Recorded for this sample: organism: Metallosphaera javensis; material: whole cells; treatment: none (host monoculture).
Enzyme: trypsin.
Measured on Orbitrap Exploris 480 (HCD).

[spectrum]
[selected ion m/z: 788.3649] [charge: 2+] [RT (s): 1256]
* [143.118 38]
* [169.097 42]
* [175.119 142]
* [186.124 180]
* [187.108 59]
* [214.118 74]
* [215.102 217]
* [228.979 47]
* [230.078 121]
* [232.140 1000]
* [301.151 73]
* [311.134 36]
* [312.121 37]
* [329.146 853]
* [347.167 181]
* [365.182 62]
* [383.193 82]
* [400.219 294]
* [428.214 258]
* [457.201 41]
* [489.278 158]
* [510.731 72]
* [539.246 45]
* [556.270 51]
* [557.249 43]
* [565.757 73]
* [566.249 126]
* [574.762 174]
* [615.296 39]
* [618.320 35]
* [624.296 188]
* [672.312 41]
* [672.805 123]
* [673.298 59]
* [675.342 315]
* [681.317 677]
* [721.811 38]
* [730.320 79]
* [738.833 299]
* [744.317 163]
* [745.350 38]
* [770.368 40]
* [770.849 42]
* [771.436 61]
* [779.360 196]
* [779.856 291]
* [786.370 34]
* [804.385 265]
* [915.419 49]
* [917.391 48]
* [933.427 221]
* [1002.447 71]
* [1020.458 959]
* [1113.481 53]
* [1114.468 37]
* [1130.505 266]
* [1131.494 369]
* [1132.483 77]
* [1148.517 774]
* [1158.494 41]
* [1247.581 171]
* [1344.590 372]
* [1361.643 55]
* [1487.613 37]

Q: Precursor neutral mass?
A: From (m/z − 1.00728) × 2 we get 1574.715 Da.

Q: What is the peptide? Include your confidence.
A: VDNVQSEEGEKEGR
Confidence: near certain, 99%

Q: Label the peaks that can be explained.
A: y1 = 175.119; y2 = 232.140; y4 = 489.278; y5 = 618.320; y6 = 675.342; y7 = 804.385; y8 = 933.427; y9 = 1020.458; y9(2+) = 510.731; y10 = 1148.517; y10(2+) = 574.762; y11 = 1247.581; y11(2+) = 624.296; y12(2+) = 681.317; y13(2+) = 738.833; b2 = 215.102; b3 = 329.146; b4 = 428.214; b5 = 556.270; b12 = 1344.590; b12(2+) = 672.805; y7-H2O = 786.370; y8-H2O = 915.419; y9-H2O = 1002.447; y10-H2O = 1130.505; y10-NH3 = 1131.494; y10-H2O(2+) = 565.757; y10-NH3(2+) = 566.249; y11-H2O(2+) = 615.296; y12-H2O(2+) = 672.312; y13-NH3(2+) = 730.320; b3-H2O = 311.134; b3-NH3 = 312.121; b5-NH3 = 539.246; a2 = 187.108; a3 = 301.151; a4 = 400.219; precursor-H2O(2+) = 779.360; precursor-NH3(2+) = 779.856; internal NV-CO = 186.124; internal NV = 214.118; internal DN = 230.078; internal DNVQ = 457.201

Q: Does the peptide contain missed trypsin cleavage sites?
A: 1: after K11.